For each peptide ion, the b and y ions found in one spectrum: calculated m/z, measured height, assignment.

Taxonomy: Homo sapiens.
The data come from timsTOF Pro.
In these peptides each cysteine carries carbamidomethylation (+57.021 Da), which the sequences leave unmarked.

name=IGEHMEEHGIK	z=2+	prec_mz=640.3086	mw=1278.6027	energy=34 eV
- mz 260.197 abund 10 y2+
- mz 317.218 abund 100 y3+
- mz 437.214 abund 40 b4+
- mz 454.277 abund 32 y4+
- mz 568.255 abund 37 b5+
- mz 583.320 abund 26 y5+
- mz 697.297 abund 57 b6+
- mz 712.362 abund 47 y6+
- mz 826.340 abund 27 b7+
- mz 843.403 abund 66 y7+
- mz 963.399 abund 5 b8+
- mz 980.462 abund 25 y8+
- mz 1020.420 abund 5 b9+
- mz 1109.504 abund 12 y9+
- mz 1133.504 abund 20 b10+
- mz 1166.526 abund 32 y10+

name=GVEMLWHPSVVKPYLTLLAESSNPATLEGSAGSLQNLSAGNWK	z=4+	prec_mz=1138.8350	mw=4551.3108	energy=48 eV
- mz 286.140 abund 36 b3+
- mz 333.192 abund 27 y2+
- mz 417.180 abund 34 b4+
- mz 447.235 abund 32 y3+
- mz 504.257 abund 73 y4+
- mz 530.264 abund 39 b5+
- mz 565.801 abund 22 y10++
- mz 575.294 abund 22 y5+
- mz 662.326 abund 34 y6+
- mz 682.363 abund 31 b12++
- mz 716.344 abund 35 b6+
- mz 730.890 abund 21 b13++
- mz 745.373 abund 42 y15++
- mz 775.410 abund 42 y7+
- mz 812.421 abund 26 b14++
- mz 853.403 abund 27 b7+
- mz 866.437 abund 21 y17++
- mz 889.453 abund 54 y8+
- mz 916.961 abund 39 y18++
- mz 952.479 abund 8 y19++
- mz 976.029 abund 25 b17++
- mz 1001.005 abund 44 y20++
- mz 1017.511 abund 100 y9+
- mz 1032.571 abund 21 b18++
- mz 1068.090 abund 53 b19++
- mz 1130.595 abund 43 y10+
- mz 1176.127 abund 53 b21++
- mz 1217.627 abund 8 y11+
- mz 1219.643 abund 20 b22++
- mz 1274.649 abund 38 y12+
- mz 1276.665 abund 18 b23++
- mz 1345.686 abund 32 y13+
- mz 1360.709 abund 48 b25++
- mz 1411.233 abund 43 b26++
- mz 1467.775 abund 33 b27++
- mz 1489.739 abund 28 y15+

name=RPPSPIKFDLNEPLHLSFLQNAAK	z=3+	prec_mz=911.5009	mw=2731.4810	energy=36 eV
- mz 403.230 abund 29 y4+
- mz 438.246 abund 54 b4+
- mz 462.277 abund 47 b8++
- mz 531.289 abund 13 y5+
- mz 564.812 abund 76 y10++
- mz 576.332 abund 62 b10++
- mz 633.354 abund 13 b11++
- mz 648.383 abund 46 b6+
- mz 669.880 abund 100 y12++
- mz 697.875 abund 91 b12++
- mz 734.401 abund 34 y13++
- mz 776.478 abund 26 b7+
- mz 791.441 abund 33 y7+
- mz 802.943 abund 29 b14++
- mz 847.965 abund 89 y15++
- mz 871.473 abund 88 b15++
- mz 878.473 abund 38 y8+
- mz 905.478 abund 89 y16++
- mz 928.015 abund 49 b16++
- mz 971.531 abund 36 b17++
- mz 991.557 abund 64 y9+
- mz 1038.573 abund 71 b9+
- mz 1101.607 abund 43 b19++
- mz 1128.616 abund 14 y10+
- mz 1151.657 abund 32 b10+
- mz 1265.700 abund 29 b11+

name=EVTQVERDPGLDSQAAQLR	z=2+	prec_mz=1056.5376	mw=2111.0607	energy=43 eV
- mz 416.262 abund 81 y3+
- mz 773.426 abund 92 y7+
- mz 888.453 abund 100 y8+
- mz 957.464 abund 27 b8+
- mz 1058.559 abund 96 y10+
- mz 1155.612 abund 67 y11+
- mz 1339.649 abund 21 b12+

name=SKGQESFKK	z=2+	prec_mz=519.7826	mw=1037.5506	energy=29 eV
- mz 275.208 abund 68 y2+
- mz 422.276 abund 69 y3+
- mz 509.308 abund 38 y4+
- mz 530.257 abund 30 b5+
- mz 638.351 abund 14 y5+
- mz 764.357 abund 61 b7+
- mz 766.409 abund 30 y6+
- mz 823.431 abund 100 y7+
- mz 892.452 abund 17 b8+

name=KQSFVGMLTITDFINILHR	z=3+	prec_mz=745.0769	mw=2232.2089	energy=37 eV
- mz 312.178 abund 38 y2+
- mz 326.698 abund 36 y5++
- mz 389.699 abund 43 b7++
- mz 425.262 abund 54 y3+
- mz 446.241 abund 37 b8++
- mz 456.774 abund 22 y7++
- mz 491.261 abund 17 b4+
- mz 496.765 abund 52 b9++
- mz 538.346 abund 44 y4+
- mz 553.307 abund 25 b10++
- mz 564.812 abund 40 y9++
- mz 590.330 abund 41 b5+
- mz 603.831 abund 61 b11++
- mz 621.354 abund 33 y10++
- mz 647.351 abund 35 b6+
- mz 652.389 abund 100 y5+
- mz 661.345 abund 33 b12++
- mz 671.878 abund 30 y11++
- mz 734.879 abund 17 b13++
- mz 765.473 abund 93 y6+
- mz 778.392 abund 66 b7+
- mz 822.451 abund 15 y14++
- mz 891.476 abund 46 b8+
- mz 912.541 abund 36 y7+
- mz 945.519 abund 35 y16++
- mz 961.526 abund 7 b17++
- mz 989.035 abund 23 y17++
- mz 992.523 abund 28 b9+
- mz 1027.568 abund 24 y8+
- mz 1105.607 abund 33 b10+
- mz 1128.616 abund 45 y9+
- mz 1241.700 abund 30 y10+
- mz 1321.682 abund 28 b12+
- mz 1342.748 abund 18 y11+
- mz 1468.750 abund 26 b13+